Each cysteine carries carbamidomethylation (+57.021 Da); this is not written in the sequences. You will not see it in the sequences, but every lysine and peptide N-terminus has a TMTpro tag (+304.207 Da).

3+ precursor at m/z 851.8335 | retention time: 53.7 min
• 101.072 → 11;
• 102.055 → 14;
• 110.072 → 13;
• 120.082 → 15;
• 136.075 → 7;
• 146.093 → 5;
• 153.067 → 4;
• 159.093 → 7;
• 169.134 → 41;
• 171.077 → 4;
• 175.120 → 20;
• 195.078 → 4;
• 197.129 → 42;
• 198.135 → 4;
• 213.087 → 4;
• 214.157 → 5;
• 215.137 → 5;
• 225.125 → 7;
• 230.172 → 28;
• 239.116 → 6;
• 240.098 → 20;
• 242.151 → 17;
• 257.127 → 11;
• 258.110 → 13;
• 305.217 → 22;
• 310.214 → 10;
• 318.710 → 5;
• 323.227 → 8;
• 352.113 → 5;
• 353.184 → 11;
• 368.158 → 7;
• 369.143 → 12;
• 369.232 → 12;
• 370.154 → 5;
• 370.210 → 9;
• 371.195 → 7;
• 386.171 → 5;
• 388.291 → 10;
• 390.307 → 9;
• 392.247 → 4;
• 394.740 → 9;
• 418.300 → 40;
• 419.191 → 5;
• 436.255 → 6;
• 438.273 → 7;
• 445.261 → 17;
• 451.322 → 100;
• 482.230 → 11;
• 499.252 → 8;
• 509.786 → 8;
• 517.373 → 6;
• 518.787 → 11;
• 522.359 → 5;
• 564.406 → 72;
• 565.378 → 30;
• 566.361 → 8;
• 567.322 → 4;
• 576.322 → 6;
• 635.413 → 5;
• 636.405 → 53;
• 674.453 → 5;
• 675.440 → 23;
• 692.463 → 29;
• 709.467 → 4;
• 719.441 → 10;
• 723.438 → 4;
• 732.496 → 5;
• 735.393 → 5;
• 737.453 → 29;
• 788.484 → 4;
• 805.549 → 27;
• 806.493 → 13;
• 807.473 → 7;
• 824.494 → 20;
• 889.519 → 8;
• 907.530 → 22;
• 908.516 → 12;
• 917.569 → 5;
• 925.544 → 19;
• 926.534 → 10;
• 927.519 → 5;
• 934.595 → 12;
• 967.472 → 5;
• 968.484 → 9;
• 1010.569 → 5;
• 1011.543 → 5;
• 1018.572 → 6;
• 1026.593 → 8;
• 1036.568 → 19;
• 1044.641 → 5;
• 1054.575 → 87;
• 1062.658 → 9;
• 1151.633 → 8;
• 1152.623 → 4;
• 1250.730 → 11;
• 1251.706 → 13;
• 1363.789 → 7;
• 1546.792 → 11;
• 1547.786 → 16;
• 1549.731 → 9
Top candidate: IFATSTEPVLQQELQLK (0.99)
Backbone bonds with an ion: 14 of 16; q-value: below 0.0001; Neutral mass: 2552.479 Da
Annotated peaks:
101.072 imm(Q)
102.055 imm(E)
120.082 imm(F)
169.134 PV-CO internal
197.129 PV internal
214.157 LQ-CO internal
240.098 QE-H2O internal
242.151 LQ internal
257.127 QQ internal
258.110 QE internal
305.217 whole tag
310.214 PVL internal
353.184 QEL-H2O internal
368.158 QQE-H2O internal
370.210 LQQ internal
371.195 QEL internal
386.171 QQE internal
390.307 a1
418.300 b1
438.273 PVLQ internal
451.322 y1
499.252 LQQE internal
564.406 y2
636.405 b3
674.453 y3-H2O
675.440 y3-NH3
692.463 y3
719.441 b4-H2O
737.453 b4
805.549 y4
824.494 b5
907.530 b6-H2O
917.569 y5-NH3
925.544 b6
934.595 y5
1036.568 b7-H2O
1044.641 y6-H2O
1054.575 b7
1062.658 y6
1151.633 b8
1363.789 b10

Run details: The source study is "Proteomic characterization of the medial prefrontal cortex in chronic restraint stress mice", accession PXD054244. The sample under study is from Mus musculus. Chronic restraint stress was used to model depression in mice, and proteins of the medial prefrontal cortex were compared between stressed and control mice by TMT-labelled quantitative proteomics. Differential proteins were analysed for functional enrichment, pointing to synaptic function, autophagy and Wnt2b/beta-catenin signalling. Experimental condition: material: medial prefrontal cortex. The protease here was trypsin. Acquisition instrument: Orbitrap Fusion Lumos.